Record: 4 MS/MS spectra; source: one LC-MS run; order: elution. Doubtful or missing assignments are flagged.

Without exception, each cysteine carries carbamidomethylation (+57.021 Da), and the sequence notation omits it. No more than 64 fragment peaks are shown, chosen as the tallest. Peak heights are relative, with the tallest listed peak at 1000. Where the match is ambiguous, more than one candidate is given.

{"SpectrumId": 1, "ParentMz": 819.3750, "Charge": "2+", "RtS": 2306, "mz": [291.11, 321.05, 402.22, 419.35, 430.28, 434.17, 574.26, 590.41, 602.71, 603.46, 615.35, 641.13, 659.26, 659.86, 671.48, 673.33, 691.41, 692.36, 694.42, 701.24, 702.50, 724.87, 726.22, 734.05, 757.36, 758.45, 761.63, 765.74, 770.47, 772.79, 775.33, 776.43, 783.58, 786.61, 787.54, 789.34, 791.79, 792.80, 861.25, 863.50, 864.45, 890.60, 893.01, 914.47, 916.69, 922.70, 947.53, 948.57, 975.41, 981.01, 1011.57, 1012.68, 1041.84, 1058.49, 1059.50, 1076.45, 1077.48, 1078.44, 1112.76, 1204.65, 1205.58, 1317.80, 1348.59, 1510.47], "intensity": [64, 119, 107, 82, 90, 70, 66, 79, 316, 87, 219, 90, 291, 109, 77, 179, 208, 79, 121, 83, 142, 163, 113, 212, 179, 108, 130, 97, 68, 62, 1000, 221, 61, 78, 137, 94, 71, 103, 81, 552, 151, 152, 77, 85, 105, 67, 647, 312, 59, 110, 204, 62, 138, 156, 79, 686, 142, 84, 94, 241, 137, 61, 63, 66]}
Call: [Formyl]-YEIKEGDCPVQSGK
Match probability: 85%
Also possible: anything else, 15%
Precursor neutral mass: 1636.735 Da
What each peak is: y3 +SGK (291.11); y4 +Q (419.35); y6 +PV (615.35); y7 +C (775.33); y8 +D (890.60); y9 +G (947.53); y10 +E (1076.45); y11 +K (1204.65); y11^2 (602.71); y12 +I (1317.80); b2 +[Formyl]-YE (321.05); b3 +I (434.17); b5 +KE (691.41); b7 +GD (863.50); y4-17 (402.22); y7-18 (757.36); y10-18 (1058.49); b5-18 (673.33); b5 iso1 (692.36); y7-18 iso1 (758.45); y7 iso1 (776.43); b7 iso1 (864.45); y9 iso1 (948.57); y10 iso1 (1077.48); y11 iso1 (1205.58)

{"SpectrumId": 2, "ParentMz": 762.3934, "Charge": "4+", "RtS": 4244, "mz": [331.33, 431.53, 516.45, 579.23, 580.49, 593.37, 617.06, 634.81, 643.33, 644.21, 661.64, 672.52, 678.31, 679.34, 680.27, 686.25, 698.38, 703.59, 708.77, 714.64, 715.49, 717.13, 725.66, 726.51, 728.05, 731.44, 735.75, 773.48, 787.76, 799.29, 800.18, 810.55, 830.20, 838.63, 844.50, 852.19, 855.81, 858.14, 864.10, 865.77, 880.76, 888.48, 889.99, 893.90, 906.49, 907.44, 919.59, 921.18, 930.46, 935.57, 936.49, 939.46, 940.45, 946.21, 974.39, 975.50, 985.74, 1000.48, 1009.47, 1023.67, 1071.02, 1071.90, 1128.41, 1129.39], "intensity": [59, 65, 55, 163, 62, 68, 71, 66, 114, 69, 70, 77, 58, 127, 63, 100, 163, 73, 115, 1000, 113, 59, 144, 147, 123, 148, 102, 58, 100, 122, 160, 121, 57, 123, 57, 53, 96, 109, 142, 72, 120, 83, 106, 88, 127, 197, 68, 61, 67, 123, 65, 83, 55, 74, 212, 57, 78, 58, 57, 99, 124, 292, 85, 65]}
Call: IHILPSMNPD[Dehydrated]GYEVAAAQGPNKPGYLVGR
Match probability: 30%
Also possible: IHILPSMNPDGYE[Dehydrated]VAAAQGPNKPGYLVGR, 10%; anything else, 60%
Precursor neutral mass: 3045.544 Da
What each peak is (top candidate): y16^2 (799.29); y17^2 +E (864.10); y22^2 (1128.41); b8 (906.49); b13^2 (725.66); b15^2 +VA (810.55); b27^3 (939.46); b8-18 (888.48); b11^2 or y11^2 (579.23); b6-18 or y12^2 (643.33); y14^2 or y21^3 (714.64); y19^2 or b19^2 (974.39)

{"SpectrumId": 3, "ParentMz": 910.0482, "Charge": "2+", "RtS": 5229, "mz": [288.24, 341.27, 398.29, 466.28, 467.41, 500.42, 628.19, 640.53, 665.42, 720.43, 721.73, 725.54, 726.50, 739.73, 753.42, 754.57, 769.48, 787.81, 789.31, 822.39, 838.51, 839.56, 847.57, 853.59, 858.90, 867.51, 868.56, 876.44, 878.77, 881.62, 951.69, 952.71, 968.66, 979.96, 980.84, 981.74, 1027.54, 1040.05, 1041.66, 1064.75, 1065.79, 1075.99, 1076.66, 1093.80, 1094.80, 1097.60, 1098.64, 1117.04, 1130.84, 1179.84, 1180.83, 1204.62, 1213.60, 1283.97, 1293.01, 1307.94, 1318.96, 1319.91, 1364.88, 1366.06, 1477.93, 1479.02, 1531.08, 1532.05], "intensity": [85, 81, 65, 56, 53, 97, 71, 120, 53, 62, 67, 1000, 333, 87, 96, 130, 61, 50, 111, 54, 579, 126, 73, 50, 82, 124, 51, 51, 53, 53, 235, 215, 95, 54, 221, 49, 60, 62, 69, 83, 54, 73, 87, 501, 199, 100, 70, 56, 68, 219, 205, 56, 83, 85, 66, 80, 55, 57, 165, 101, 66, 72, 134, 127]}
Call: LQVLGKDLLLPQPDLR via the M+1 peak
Match probability: 99%
Precursor neutral mass: 1818.082 Da (M+1 peak)
What each peak is: y2 +LR (288.24); y4 +PD (500.42); y6 +PQ (725.54); y7 +L (838.51); y8 +L (951.69); y9 +L (1064.75); y10 +D (1179.84); y11 +K (1307.94); y12 +G (1364.88); y13 +L (1477.93); y13^2 (739.73); y14^2 +V (789.31); b3 +LQV (341.27); b7 (754.57); b8 +L (867.51); b9 +L (980.84); b10 +L (1093.80); b12 +PQ (1318.96); b14 +PD (1531.08); y6 iso1 (726.50); y7 iso1 (839.56); b8 iso1 (868.56); b9 iso1 (981.74); b10 iso1 (1094.80); y10 iso1 (1180.83); y12 iso1 (1366.06); y13 iso1 (1479.02); b14 iso1 (1532.05)

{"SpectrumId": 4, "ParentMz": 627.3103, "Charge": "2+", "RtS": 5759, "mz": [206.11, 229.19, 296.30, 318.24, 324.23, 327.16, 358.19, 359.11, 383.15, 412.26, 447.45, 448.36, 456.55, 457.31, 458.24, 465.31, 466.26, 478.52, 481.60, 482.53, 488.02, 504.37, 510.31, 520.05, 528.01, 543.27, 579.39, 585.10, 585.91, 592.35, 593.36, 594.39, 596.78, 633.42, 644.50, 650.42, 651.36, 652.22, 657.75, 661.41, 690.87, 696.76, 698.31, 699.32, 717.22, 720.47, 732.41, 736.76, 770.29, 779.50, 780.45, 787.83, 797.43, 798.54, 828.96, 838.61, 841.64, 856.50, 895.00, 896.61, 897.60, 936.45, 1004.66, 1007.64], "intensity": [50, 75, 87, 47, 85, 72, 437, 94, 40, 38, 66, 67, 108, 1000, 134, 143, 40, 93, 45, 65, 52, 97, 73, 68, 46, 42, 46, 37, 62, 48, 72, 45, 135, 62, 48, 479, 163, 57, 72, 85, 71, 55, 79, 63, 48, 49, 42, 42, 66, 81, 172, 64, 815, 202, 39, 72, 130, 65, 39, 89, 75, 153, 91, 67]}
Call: [Formyl]-SIEVFGQFNGK
Match probability: 90%
Precursor neutral mass: 1252.606 Da
What each peak is: y3 +NGK (318.24); y4 +F (465.31); y5 +Q (593.36); y6 +G (650.42); y7 +F (797.43); y8 +V (896.61); b2 +[Formyl]-SI (229.19); b3 +E (358.19); b4 +V (457.31); b6 +FG (661.41); b8 +QF (936.45); y4-17 (448.36); y7-18 (779.50); y7-17 (780.45); y9-18 (1007.64); y9-18^2 (504.37); b3 iso1 (359.11); b4 iso1 (458.24); y4 iso1 (466.26); y6 iso1 (651.36); y7 iso1 (798.54)

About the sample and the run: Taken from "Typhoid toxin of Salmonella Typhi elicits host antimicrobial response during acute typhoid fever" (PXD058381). Sample organism: Homo sapiens. Plasma proteomics of human participants challenged with wild-type toxigenic or toxin-negative Salmonella Typhi, compared with uninfected baseline samples. The study asks which host proteins are released in response to typhoid toxin during bacteraemia. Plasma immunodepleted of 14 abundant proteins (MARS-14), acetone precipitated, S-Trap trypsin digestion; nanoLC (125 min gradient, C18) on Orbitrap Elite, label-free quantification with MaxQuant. Sample conditions: material: blood plasma, immunodepleted of 14 abundant proteins. Proteins were digested with trypsin. The fragmentation method was CID, and the measurements were made on LTQ Orbitrap Elite. Fragment m/z values are accurate only to about 0.5.